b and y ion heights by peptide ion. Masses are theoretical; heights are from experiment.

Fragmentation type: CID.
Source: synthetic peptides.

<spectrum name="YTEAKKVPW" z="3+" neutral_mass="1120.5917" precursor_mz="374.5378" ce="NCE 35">
<masses>205.097 265.118 297.150 302.150 329.208 361.198 364.726 394.161 401.218 410.732 429.248 459.258 479.771 529.313 657.408</masses>
<heights>800 600 200 900 300 300 5200 100 200 200 1700 700 10000 200 200</heights>
<ann>"y1" "b2" "b5++" "y2" "y5++" "b6++" "y6++" "b3" "y3" "b7++" "y7++" "b8++" "y8++" "y4" "y5"</ann>
</spectrum>

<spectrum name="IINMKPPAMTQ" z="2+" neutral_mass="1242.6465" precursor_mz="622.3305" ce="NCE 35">
<masses>227.175 248.124 341.218 379.165 433.252 472.259 498.772 509.246 547.254 549.296 565.788 600.354 644.307 697.407 772.402 794.459 865.496 903.443 996.537 1017.486 1097.585</masses>
<heights>1290 1936 1613 323 2258 3225 645 2258 645 4517 645 10000 9355 968 2581 323 968 968 3872 6128 5161</heights>
<ann>"b2" "y2" "b3" "y3" "b8++" "b4" "b9++" "y9++" "y5" "b10++" "y10++" "b5" "y6" "b6" "y7" "b7" "b8" "y8" "b9" "y9" "b10"</ann>
</spectrum>

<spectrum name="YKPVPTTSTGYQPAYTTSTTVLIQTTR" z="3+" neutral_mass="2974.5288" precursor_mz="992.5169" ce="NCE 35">
<masses>292.166 377.214 415.758 488.287 505.273 516.772 585.340 618.357 662.333 686.387 710.859 731.441 742.901 746.378 787.435 826.946 827.909 830.509 874.467 878.433 890.976 928.957 931.557 972.473 975.515 1022.997 1032.605 1051.542 1073.521 1095.058 1119.637 1123.055 1145.582 1179.597 1195.599 1220.684 1236.139 1244.632 1321.732 1323.658 1342.693 1401.216 1484.796 1491.748 1555.833 1652.885 1654.811 1755.859</masses>
<heights>100 1200 200 1000 4500 100 200 6699 600 200 100 10000 100 1300 500 3899 3401 4600 300 1899 600 1899 4500 1700 300 1400 5200 300 2300 100 4199 4900 200 7202 1200 3501 7998 2000 3999 5498 2000 200 1400 700 200 1200 500 100</heights>
<ann>"b2" "y3" "y7++" "b4" "y4" "b10++" "b5" "y5" "b12++" "b6" "b13++" "y6" "y13++" "b14++" "b7" "y15++" "b15++" "y7" "b8" "b16++" "y16++" "b17++" "y8" "b18++" "b9" "b19++" "y9" "y19++" "b20++" "y20++" "y10" "b21++" "y21++" "b22++" "b11" "y11" "b23++" "y23++" "y12" "b12" "y25++" "b26++" "y13" "b14" "y14" "y15" "b15" "b16"</ann>
</spectrum>

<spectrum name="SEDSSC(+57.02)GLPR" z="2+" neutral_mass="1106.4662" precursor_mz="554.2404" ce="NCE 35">
<masses>175.119 217.082 272.172 301.658 332.109 345.174 385.256 419.141 442.277 446.203 506.173 510.724 602.308 666.204 689.340 723.225 776.372 836.309 891.399 933.362</masses>
<heights>700 2500 9902 200 1600 600 1200 1000 2900 3401 2200 1100 3301 1100 3000 1000 3000 6401 10000 400</heights>
<ann>"y1" "b2" "y2" "y5++" "b3" "y6++" "y3" "b4" "y4" "y8++" "b5" "y9++" "y5" "b6" "y6" "b7" "y7" "b8" "y8" "b9"</ann>
</spectrum>

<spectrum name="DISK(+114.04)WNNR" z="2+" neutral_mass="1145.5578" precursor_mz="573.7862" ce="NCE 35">
<masses>175.119 229.118 289.162 295.146 316.150 403.205 416.215 429.709 459.731 516.273 558.288 589.284 744.367 831.422 858.410 918.454 972.453</masses>
<heights>400 600 700 800 400 2400 800 200 10000 6201 1801 4800 800 1100 400 2300 400</heights>
<ann>"y1" "b2" "y2" "y4++" "b3" "y3" "y5++" "b6++" "y6++" "y7++" "b4" "y4" "b5" "y5" "b6" "y6" "b7"</ann>
</spectrum>

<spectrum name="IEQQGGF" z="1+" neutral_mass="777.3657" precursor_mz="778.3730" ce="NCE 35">
<masses>223.108 243.134 280.129 371.193 408.188 499.251 536.246 556.273 613.294 665.289</masses>
<heights>400 700 900 2400 5898 7100 10000 7700 8999 400</heights>
<ann>"y2" "b2" "y3" "b3" "y4" "b4" "y5" "b5" "b6" "y6"</ann>
</spectrum>

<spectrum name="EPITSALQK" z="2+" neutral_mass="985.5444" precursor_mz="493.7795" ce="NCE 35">
<masses>147.113 275.171 380.732 388.255 459.293 528.266 546.325 647.372 760.456</masses>
<heights>800 1400 7002 1600 4800 200 7598 10000 1400</heights>
<ann>"y1" "y2" "y7++" "y3" "y4" "b5" "y5" "y6" "y7"</ann>
</spectrum>

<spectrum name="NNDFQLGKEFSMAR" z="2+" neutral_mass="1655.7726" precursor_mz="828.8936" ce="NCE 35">
<masses>246.156 377.197 464.229 519.774 523.749 583.803 611.297 619.247 640.799 657.337 706.319 714.851 740.340 741.838 771.872 789.353 917.448 925.456 1038.540 1046.490 1193.559 1280.591 1411.631 1428.694 1482.668</masses>
<heights>500 3701 3701 100 200 300 4099 900 900 500 200 10000 5498 2200 4299 700 1700 100 100 1200 1500 2500 600 100 700</heights>
<ann>"y2" "y3" "y4" "y9++" "b9++" "y10++" "y5" "b5" "b11++" "y11++" "b12++" "y12++" "y6" "b13++" "y13++" "b7" "b8" "y8" "y9" "b9" "b10" "b11" "b12" "y12" "b13"</ann>
</spectrum>

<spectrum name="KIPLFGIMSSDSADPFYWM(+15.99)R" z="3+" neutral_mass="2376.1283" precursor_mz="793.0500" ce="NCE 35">
<masses>226.665 242.186 254.620 322.154 339.239 409.686 450.772 452.323 458.213 494.288 508.234 515.726 537.804 551.245 594.761 595.318 599.392 638.834 652.274 656.413 671.297 674.352 695.790 731.866 739.306 769.497 780.392 804.827 818.365 853.927 861.369 889.879 900.538 915.418 935.458 963.413 987.570 1019.956 1028.498 1030.445 1068.482 1074.602 1101.482 1125.024 1188.514 1189.629 1276.661 1303.541 1347.698 1462.725</masses>
<heights>100 400 100 400 200 200 300 500 7998 100 3301 1200 300 300 700 500 1000 900 600 600 3101 2200 800 10000 1600 2600 900 400 1400 1100 200 500 700 9600 3601 1000 900 400 1400 3501 3701 1000 1600 1000 500 1000 300 200 600 1801</heights>
<ann>"b4++" "b2" "y3++" "y2" "b3" "y5++" "b8++" "b4" "y6++" "b9++" "y3" "y7++" "b10++" "y8++" "y9++" "b11++" "b5" "b12++" "y10++" "b6" "y4" "b13++" "y11++" "b14++" "y12++" "b7" "b15++" "y13++" "y5" "b16++" "y14++" "y15++" "b8" "y6" "b17++" "y16++" "b9" "y17++" "b18++" "y7" "y18++" "b10" "y8" "y19++" "y9" "b11" "b12" "y10" "b13" "b14"</ann>
</spectrum>